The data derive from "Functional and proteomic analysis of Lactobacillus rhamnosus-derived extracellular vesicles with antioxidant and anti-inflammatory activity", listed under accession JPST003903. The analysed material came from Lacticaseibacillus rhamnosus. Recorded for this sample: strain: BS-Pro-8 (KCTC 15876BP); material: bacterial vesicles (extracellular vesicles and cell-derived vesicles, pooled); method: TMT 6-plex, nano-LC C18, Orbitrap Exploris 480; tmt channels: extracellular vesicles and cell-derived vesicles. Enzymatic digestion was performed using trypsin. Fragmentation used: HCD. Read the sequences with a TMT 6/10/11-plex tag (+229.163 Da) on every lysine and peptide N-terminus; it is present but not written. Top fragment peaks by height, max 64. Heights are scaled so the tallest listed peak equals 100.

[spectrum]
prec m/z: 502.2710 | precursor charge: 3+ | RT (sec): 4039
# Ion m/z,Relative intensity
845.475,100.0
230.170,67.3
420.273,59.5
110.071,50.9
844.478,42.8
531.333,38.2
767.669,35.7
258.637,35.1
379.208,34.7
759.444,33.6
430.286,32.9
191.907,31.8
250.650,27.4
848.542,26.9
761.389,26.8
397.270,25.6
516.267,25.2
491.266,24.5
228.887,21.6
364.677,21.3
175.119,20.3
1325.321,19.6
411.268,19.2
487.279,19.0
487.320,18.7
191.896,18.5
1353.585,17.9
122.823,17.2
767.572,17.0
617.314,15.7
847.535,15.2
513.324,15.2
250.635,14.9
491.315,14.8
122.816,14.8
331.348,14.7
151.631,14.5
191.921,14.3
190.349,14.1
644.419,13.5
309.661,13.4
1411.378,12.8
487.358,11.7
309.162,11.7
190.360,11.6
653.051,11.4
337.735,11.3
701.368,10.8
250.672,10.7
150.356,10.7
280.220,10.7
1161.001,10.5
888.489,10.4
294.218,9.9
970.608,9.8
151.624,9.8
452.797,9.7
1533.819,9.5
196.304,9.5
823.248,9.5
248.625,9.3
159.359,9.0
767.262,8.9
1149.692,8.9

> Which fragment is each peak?
intact tag (230.170); imm H (110.071); b3 (531.333); y4^2+ (258.637); y3 (379.208); b5 (759.444); b2 (430.286); y4 (516.267); y6-H2O^2+ (364.677); y1 (175.119); y5 (617.314); b3-H2O (513.324); b4 (644.419); y5^2+ (309.162); b6 (888.489)

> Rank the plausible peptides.
TVTLDETHGFR (99%)

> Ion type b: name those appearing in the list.
b2, b3, b4, b5 and b6.

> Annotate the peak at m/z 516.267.
mz=516.267; ion=y4; description=the last 4 residues (HGFR), charge 1+

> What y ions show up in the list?
y1, y3, y4 and y5.